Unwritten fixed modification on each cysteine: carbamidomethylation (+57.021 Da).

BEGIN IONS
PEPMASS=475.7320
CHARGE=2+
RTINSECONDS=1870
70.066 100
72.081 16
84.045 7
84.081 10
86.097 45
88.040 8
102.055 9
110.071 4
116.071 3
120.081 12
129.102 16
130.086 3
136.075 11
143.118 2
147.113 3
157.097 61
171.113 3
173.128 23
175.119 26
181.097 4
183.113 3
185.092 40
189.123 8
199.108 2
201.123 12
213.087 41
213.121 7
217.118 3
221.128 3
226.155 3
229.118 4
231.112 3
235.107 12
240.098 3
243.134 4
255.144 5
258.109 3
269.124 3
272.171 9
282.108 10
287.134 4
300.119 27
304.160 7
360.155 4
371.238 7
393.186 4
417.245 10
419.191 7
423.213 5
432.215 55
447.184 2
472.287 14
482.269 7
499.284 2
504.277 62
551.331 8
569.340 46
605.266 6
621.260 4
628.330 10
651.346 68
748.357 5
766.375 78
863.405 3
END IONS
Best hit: SPDFSIER
Match probability: 99%
PTMs: none
Chemical formula: C41H63N11O15
Monoisotopic mass: 949.4505 Da
Explained intensity: 76%
Backbone bonds with an ion: 7 of 7
Protein's organism: Sordaria macrospora
Termini: one end was not made by the enzyme
Peak identities:
ion	m/z
Imm-P	70.066
Imm-E-H2O	84.045
Imm-L/I	86.097
Imm-D	88.040
Imm-E	102.055
Imm-F	120.081
a2	157.097
internal SI-CO	173.128
y1	175.119
internal SI-H2O	183.113
b2	185.092
internal SI	201.123
internal PD	213.087
internal FS	235.107
internal IE	243.134
b3-H2O	282.108
y2-NH3	287.134
b3	300.119
y2	304.160
internal PDF	360.155
y3	417.245
a4	419.191
y7-H2O++	423.213
y7++	432.215
b4	447.184
y4	504.277
y5	651.346
y6-H2O	748.357
y6	766.375

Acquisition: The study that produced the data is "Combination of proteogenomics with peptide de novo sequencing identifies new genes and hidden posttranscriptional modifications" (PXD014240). In terms of species, the sample is from Sordaria macrospora. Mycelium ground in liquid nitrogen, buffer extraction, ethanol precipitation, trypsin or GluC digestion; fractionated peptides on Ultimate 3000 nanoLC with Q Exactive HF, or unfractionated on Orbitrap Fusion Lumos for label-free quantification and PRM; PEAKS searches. Sample details: strain: R19027 (wild type); genotype: wild type; genome: PRJNA391581; material: mycelium; time: 7 days; medium: BMM liquid medium; method: trypsin digestion, pH 8. The enzyme used for digestion was trypsin.